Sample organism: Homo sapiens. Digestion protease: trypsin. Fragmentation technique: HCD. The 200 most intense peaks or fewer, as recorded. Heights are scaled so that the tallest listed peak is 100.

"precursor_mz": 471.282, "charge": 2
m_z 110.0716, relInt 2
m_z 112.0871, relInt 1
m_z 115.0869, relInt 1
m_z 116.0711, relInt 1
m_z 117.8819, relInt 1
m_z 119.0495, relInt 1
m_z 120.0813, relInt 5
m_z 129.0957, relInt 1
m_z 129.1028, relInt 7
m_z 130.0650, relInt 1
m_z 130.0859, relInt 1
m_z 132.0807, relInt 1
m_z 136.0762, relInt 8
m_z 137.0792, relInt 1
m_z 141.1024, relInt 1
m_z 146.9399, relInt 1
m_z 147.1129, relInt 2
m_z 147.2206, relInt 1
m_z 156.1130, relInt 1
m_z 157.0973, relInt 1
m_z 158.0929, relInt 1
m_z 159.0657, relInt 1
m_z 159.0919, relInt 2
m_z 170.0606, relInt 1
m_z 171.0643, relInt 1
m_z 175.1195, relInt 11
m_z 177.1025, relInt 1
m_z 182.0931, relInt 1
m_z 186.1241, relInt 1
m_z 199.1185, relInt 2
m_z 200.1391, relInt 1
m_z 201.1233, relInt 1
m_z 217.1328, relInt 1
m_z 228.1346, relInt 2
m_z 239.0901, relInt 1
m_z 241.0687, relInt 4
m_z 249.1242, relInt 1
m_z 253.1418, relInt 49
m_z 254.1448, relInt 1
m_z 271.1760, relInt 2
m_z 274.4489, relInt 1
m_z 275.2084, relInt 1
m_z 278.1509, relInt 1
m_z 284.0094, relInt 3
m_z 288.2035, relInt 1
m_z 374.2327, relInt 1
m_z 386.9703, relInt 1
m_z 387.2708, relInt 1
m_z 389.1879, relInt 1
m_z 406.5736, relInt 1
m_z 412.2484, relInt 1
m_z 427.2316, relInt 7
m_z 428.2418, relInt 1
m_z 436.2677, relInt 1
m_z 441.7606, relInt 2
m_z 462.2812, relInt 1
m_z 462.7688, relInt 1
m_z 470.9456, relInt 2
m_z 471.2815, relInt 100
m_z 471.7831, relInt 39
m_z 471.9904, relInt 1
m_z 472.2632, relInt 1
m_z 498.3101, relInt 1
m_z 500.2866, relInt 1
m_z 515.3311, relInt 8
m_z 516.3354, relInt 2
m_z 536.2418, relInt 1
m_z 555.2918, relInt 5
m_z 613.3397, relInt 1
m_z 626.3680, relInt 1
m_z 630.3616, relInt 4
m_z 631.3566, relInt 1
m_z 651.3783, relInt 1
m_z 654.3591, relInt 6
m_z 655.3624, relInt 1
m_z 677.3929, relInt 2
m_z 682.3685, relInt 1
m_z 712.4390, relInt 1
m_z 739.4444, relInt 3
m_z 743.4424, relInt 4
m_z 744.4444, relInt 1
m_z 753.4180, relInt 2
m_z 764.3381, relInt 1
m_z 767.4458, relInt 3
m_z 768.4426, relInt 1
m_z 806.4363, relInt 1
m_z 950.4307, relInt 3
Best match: (ac)-RLDQVIR, probability 0.99
Mods: acetylation on the N-terminus
Elemental formula: C40H72N14O12
Calculated monoisotopic mass: 940.5454 Da
Share of listed intensity explained: 63%
Cleavages seen: 6 of 6
Species: Homo sapiens
Neutral mass: 940.549 Da
Order taken from the database: none
Identified fragments: 175.1195 [y1], 288.2035 [y2], 387.2708 [y3], 515.3311 [y4], 630.3616 [y5], 743.4424 [y6], 199.1185 [b1], 427.2316 [b3], 555.2918 [b4], 278.1509 [b4^2], 654.3591 [b5], 767.4458 [b6], 158.0929 [y1-NH3], 271.1760 [y2-NH3], 498.3101 [y4-NH3], 613.3397 [y5-NH3], 626.3680 [a5], 739.4444 [a6], 462.2812 [prec-H2O^2], 462.7688 [prec-NH3^2], 471.2815 [prec^2], 112.0871 [R-NH3 immonium], 471.7831 [prec^2 M+1], 516.3354 [y4 M+1], 655.3624 [b5 M+1], 744.4444 [y6 M+1], 768.4426 [b6 M+1]